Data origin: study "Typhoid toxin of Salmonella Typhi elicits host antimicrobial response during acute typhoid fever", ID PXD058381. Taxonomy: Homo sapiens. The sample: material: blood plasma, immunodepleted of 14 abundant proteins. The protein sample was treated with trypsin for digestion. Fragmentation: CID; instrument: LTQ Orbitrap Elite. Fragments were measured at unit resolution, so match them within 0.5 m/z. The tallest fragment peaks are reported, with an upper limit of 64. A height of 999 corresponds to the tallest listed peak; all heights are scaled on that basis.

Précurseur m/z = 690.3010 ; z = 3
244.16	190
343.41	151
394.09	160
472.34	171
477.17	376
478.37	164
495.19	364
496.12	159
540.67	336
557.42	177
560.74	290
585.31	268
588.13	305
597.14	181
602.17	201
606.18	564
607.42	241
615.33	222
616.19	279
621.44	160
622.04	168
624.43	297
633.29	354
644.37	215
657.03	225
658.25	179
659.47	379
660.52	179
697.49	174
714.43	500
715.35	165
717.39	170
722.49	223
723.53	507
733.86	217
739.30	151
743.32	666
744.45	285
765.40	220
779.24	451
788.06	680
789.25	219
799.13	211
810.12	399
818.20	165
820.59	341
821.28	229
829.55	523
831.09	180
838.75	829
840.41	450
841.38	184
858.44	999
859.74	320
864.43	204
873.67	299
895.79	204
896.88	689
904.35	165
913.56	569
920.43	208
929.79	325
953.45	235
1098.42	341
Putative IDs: no reliable match